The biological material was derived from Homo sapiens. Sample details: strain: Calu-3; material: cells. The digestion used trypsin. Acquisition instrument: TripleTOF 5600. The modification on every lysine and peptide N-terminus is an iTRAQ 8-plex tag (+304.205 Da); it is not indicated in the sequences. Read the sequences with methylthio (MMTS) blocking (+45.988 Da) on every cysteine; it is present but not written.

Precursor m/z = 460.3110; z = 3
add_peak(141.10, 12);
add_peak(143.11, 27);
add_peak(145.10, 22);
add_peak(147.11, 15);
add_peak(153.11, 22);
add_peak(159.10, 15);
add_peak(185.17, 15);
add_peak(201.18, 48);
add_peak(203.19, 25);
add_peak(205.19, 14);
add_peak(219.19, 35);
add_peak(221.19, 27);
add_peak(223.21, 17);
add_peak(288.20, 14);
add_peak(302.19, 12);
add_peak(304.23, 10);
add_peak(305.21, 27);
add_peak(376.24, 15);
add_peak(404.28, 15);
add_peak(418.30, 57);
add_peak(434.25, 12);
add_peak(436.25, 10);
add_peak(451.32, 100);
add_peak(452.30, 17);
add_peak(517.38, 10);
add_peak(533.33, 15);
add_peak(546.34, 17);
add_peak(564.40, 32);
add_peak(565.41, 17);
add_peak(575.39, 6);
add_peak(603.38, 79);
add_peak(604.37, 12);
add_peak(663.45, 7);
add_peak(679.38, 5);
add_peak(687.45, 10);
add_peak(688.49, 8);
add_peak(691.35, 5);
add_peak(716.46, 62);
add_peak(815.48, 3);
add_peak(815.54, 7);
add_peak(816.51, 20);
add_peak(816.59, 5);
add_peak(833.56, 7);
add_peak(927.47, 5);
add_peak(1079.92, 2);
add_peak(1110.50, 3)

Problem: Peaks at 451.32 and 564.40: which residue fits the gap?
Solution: The observed gap, 113.08, agrees with the residue mass of leucine or isoleucine (L/I), 113.08.

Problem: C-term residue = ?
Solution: Lysine, symbol K.

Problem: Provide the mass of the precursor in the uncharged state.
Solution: 1377.911 Da, from (m/z − 1.00728) × 3.

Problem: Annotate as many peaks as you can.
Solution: y1 +K (451.32); y2 +L (564.40); b1 +L (418.30); b2 +Q (546.34); b3 +G (603.38); b4 +L (716.46); b5 +V (815.54); a3 (575.39)

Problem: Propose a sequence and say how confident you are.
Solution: LQGLVLK
Posterior probability: 98%

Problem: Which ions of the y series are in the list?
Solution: y1 and y2.

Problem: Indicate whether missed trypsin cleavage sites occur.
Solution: No site was missed.

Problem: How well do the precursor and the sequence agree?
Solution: Taking 460.3129 as the calculated m/z, the error equals -4.1 ppm.

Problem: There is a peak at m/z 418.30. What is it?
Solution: For m/z 418.30, the assignment is b1: the first residue (L), charge 1+.